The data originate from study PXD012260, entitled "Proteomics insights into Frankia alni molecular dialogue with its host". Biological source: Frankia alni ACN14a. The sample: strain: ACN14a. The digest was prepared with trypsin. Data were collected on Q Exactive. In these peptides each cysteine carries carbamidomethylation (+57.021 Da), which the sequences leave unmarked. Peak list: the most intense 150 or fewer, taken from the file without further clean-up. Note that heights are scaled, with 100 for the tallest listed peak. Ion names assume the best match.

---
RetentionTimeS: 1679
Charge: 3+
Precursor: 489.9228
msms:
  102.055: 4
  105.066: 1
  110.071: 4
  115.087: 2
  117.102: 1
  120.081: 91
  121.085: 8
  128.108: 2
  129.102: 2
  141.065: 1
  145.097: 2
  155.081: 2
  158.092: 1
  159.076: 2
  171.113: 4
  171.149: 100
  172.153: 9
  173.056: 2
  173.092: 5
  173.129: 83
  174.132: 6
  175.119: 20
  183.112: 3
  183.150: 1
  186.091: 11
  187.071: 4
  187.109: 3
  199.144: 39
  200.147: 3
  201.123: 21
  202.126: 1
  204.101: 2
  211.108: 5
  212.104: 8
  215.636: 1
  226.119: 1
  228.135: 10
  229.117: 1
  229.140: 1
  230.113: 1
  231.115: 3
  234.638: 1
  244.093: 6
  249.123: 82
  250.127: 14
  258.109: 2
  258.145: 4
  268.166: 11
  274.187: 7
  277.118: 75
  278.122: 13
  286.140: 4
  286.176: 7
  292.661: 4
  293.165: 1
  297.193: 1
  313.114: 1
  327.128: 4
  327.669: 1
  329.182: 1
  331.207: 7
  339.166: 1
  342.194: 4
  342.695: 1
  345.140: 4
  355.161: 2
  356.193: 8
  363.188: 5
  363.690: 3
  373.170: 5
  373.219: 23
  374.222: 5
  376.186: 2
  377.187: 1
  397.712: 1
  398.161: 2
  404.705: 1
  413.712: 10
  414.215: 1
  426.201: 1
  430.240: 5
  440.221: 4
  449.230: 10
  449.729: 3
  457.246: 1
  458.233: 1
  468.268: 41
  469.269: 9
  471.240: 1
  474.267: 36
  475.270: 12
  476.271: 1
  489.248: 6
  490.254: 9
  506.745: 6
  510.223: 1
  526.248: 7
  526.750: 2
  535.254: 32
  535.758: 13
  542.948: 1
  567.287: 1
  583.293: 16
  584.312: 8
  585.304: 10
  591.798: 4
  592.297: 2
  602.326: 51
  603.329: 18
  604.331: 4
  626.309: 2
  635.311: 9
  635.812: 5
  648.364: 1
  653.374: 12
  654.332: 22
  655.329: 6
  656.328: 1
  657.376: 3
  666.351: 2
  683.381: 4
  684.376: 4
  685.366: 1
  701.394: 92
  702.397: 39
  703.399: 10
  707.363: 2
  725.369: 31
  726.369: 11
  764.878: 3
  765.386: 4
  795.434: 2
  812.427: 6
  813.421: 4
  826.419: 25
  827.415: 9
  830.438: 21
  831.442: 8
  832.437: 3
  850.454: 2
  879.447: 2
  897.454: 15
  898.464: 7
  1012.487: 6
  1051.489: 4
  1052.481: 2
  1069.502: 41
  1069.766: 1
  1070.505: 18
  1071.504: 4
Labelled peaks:
110.071 → H immonium
158.092 → y1-NH3+
171.149 → a2+
172.153 → a2+ 13C
175.119 → y1+
199.144 → b2+
200.147 → b2+ 13C
234.638 → y4++
244.093 → int GDA
258.109 → int AAD
258.145 → int SIG
268.166 → b3-H2O+
274.187 → y2+
286.140 → int IGD
286.176 → b3+
327.669 → y6++
331.207 → y3+
345.140 → int GDAT
363.188 → y7++
363.690 → y7++ 13C
373.170 → int SIGD
404.705 → y8-H2O++
413.712 → y8++
414.215 → y8++ 13C
440.221 → y9-H2O++
449.230 → y9++
449.729 → y9++ 13C
468.268 → y4+
469.269 → y4+ 13C
506.745 → y10++
526.248 → y11-H2O++
526.750 → y11-H2O++ 13C
535.254 → y11++
535.758 → y11++ 13C
583.293 → y5+
591.798 → y12++
592.297 → y12++ 13C
626.309 → y13-H2O++
635.311 → y13++
635.812 → y13++ 13C
654.332 → y6+
707.363 → y7-H2O+
725.369 → y7+
726.369 → y7+ 13C
826.419 → y8+
827.415 → y8+ 13C
879.447 → y9-H2O+
897.454 → y9+
898.464 → y9+ 13C
1012.487 → y10+
1051.489 → y11-H2O+
1069.502 → y11+
1070.505 → y11+ 13C
1071.504 → y11+ 13C2
Putative IDs:
- VVSIGDATAADHGVR (firm)
Calculated mass: 1466.7478 Da
Mass error: -0.8 ppm
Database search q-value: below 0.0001
Protein match: Oxidoreductase (FRAAL3434, Q0RK80)
Taxon: Frankia alni
Neutral mass: 1466.747 Da
Probably co-isolated: FEVQTPTR (2+), giving b2+ 277.118, y3+ 373.219, b3+ 376.186, y4+ 474.267, y5+ 602.326, y6+ 701.394, y7+ 830.438